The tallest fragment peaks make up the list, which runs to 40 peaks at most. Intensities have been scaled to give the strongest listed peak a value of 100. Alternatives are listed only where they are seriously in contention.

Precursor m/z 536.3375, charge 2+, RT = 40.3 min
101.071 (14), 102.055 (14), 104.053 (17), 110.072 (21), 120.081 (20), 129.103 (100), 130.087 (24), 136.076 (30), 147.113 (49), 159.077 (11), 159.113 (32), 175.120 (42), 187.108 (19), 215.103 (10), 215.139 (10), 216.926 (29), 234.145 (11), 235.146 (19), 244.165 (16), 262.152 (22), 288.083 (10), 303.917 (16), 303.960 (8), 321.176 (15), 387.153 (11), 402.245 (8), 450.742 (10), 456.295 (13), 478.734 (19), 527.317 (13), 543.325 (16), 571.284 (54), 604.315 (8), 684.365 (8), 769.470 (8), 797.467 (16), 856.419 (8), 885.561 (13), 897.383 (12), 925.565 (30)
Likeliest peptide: SVIRPPFKK (0.99)
Molecular formula: C51H86N14O11
Mass error: +0.4 ppm
Bond coverage: 4 of 8
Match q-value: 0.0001
Protein's organism: Mus musculus
Order taken from the database: S1-V2, I3-R4, P5-F7
Explained peaks:
ion	m/z
Imm-F	120.081
y1-H2O	129.103
y1-NH3	130.087
y1	147.113
a2	159.113
b2	187.108
b4	456.295
a7	769.470
b7	797.467
b8	925.565

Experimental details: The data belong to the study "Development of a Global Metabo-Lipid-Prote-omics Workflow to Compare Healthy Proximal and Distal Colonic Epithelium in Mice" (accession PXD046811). This sample is of Mus musculus origin. The sample: genotype: wild type; health: healthy. Digested with trypsin. The spectra come from Q Exactive HF-X, and fragmentation was by HCD.